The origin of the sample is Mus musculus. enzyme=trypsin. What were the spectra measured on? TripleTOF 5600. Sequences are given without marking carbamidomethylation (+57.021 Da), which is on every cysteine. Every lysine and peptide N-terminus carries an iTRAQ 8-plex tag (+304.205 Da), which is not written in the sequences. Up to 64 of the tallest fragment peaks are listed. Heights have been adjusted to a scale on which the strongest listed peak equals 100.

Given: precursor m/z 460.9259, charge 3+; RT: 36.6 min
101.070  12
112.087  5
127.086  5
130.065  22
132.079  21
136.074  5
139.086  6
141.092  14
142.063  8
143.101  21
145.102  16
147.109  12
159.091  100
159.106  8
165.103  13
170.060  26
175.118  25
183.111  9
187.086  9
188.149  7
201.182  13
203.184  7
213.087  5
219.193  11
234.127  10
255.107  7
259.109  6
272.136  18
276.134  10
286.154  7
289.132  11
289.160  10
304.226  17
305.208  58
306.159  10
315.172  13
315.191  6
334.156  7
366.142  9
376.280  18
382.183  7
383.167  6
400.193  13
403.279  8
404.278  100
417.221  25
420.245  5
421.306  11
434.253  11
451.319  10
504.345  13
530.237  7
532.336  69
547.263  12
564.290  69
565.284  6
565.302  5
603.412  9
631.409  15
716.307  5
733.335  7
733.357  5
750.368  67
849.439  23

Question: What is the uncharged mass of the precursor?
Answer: It comes to 1379.756 Da, via (m/z − 1.00728) × 3.

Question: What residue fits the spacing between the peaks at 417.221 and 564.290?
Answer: The match is phenylalanine (F): gap 147.069, residue mass 147.068.

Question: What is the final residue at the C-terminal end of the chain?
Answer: R, arginine.

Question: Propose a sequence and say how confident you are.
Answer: VQVWFQNR
Confidence in the match: 99%

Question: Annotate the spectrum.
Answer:
  175.118 y1
  289.160 y2
  417.221 y3
  564.290 y4
  750.368 y5
  849.439 y6
  404.278 b1
  532.336 b2
  631.409 b3
  272.136 y2-NH3
  400.193 y3-NH3
  547.263 y4-NH3
  733.335 y5-NH3
  376.280 a1
  504.345 a2
  603.412 a3
  276.134 FQ internal
  286.154 VW internal
  306.159 WF-CO internal
  334.156 WF internal
  101.070 immonium Q
  112.087 immonium R-NH3
  159.091 immonium W

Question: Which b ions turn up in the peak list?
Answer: b1, b2 and b3.